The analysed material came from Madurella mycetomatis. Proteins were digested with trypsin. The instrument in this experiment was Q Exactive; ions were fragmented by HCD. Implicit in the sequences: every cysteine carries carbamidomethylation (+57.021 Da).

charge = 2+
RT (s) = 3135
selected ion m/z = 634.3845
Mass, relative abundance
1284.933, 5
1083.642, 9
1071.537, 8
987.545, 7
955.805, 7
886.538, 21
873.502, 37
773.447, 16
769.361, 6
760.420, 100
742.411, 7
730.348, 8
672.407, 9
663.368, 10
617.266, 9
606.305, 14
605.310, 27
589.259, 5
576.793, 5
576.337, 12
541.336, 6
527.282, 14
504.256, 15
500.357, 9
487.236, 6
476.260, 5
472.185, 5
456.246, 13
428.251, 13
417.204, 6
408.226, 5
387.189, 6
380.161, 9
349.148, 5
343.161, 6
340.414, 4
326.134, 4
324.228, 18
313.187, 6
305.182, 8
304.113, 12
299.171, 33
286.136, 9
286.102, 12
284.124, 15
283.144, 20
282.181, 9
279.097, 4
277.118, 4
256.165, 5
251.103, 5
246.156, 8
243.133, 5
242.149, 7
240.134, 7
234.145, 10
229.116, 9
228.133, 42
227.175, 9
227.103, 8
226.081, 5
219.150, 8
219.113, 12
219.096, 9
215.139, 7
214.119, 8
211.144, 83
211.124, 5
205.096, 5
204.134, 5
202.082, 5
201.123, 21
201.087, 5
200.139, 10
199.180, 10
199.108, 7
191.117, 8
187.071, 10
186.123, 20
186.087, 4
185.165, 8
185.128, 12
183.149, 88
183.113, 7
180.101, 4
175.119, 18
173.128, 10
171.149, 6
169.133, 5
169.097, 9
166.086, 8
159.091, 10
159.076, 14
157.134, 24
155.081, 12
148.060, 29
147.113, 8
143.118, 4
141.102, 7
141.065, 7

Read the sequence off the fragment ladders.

The uncharged mass of the precursor at m/z 634.3845 (2+) is 1266.754 Da.

With water plus a proton (19.018) as the starting point, the y ladder from the C-terminus reads:
y1 147.113: +128.095 = K
y2 234.145: +87.032 = S
y3 305.182: +71.037 = A
y? 576.337: +271.155 = a gap that this step does not resolve
y? 663.368: +87.031 = S
y? 760.420: +97.052 = P
y? 873.502: +113.082 = L/I
y? 1083.642: +210.140 = a gap that fits L/I + P (order open)
Step from the last y ion to MH+: 184.12 = a gap that fits A + L/I (order open)

b series, read from the N-terminus, beginning at a proton (1.007):
b2 185.128: +184.121 = a gap that fits A + L/I (order open)
b3 282.181: +97.053 = P

Joining the ladders at b 282.181 and y 873.502: 113.09 = L/I

Combined: [184.121]PLLPS[271.155]ASK. These steps give only the mass of each gap. Any L could be I.

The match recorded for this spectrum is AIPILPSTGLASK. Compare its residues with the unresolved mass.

- AI: calculated 184.121, observed 184.121
- TGL: calculated 271.153, observed 271.155
Calculated mass 1266.755 Da; observed 1266.754 Da.

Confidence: 99%
Fragment ions: 147.113 = y(1); 157.134 = a(2); 185.128 = b(2); 234.145 = y(2); 242.149 = internal GLA; 282.181 = b(3); 305.182 = y(3); 324.228 = internal IPI; 343.161 = internal PSTG; 428.251 = y(9)-18^2; 456.246 = internal PSTGL; 527.282 = internal PSTGLA; 576.337 = y(6); 663.368 = y(7); 742.411 = y(8)-18; 760.420 = y(8); 873.502 = y(9); 1083.642 = y(11)